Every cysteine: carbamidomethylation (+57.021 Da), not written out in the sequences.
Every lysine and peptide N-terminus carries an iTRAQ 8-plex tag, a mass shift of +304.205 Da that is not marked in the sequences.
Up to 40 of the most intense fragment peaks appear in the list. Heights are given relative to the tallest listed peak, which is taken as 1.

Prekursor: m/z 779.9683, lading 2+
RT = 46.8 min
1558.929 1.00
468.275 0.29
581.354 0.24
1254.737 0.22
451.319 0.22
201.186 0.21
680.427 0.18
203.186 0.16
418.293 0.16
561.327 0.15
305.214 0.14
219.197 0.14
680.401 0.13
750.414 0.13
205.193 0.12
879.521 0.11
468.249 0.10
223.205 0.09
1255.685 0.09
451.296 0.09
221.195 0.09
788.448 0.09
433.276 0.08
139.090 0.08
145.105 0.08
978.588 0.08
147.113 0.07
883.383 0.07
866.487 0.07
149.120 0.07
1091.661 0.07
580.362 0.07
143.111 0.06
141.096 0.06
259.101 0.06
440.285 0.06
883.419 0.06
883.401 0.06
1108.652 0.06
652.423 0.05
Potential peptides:
1) YLVWLEK, probability 0.98
Elemental formula: C62[13C]14H119N15[15N]2O17; Precursor error: -10.2 ppm; Explained intensity: 29%; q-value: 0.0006; Source protein: X-prolyl aminopeptidase 2 (XPNPEP2, A0ABI7W527); Residues: 380-386; Organism: Felis catus; Observed mass: 1557.922 Da
Marked peaks: 305.214: intact tag | 440.285: a1 | 451.319: y1 | 468.275: b1 | 580.362: y2 | 581.354: b2 | 652.423: a3 | 680.427: b3 | 879.521: y4 | 978.588: y5 | 1091.661: y6 | 1108.652: b6

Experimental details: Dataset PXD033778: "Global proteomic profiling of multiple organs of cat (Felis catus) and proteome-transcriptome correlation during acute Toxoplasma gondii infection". The origin of the sample is Felis catus. Sample conditions: time: 7 days post-infection. The proteins underwent trypsin digestion. Instrument of acquisition: TripleTOF 5600.